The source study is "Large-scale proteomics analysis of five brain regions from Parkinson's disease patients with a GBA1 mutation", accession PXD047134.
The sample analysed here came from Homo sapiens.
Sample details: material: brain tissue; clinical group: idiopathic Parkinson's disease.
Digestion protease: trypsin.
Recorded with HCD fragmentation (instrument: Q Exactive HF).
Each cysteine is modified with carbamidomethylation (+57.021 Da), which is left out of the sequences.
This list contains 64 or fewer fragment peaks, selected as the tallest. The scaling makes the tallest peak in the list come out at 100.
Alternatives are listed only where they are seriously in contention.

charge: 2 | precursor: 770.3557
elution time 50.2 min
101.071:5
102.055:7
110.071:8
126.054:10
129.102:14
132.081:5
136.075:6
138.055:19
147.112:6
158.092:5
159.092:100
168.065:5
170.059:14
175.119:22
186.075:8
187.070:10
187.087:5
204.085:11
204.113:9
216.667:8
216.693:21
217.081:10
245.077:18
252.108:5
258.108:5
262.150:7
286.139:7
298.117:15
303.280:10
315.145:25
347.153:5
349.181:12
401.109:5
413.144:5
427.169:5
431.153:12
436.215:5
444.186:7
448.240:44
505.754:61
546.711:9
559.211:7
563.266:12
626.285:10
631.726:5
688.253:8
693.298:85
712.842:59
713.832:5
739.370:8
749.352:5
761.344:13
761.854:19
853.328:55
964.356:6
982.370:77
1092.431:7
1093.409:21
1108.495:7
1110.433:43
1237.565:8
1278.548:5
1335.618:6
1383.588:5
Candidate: DAVEDDRIYGGSSR 0.99
Modifications: none
Monoisotopic mass: 1538.6961 Da
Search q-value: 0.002
From protein: Protein bassoon (BSN, Q9UPA5)
Location: 3429-3442
Neutral mass: 1538.697 Da
Marked peaks: 102.055: immonium E, 136.075: immonium Y, 158.092: y(1)-NH3, 175.119: y(1), 187.070: b(2), 262.150: y(2), 286.139: b(3), 349.181: y(3), 448.240: y(8)^2+, 505.754: y(9)^2+, 563.266: y(10)^2+, 626.285: y(6), 712.842: y(13)^2+, 739.370: y(7), 761.344: p-H2O^2+, 1108.495: y(10)-NH3, 1278.548: b(12), 1335.618: y(12)-H2O
Probable co-eluting peptide: DEWQECPCSSSR (2+, m/z 770.79): 245.077: b(2), 431.153: b(3), 436.215: y(4), 559.211: b(4), 688.253: b(5), 693.298: y(6), 853.328: y(7), 982.370: y(8), 1110.433: y(9)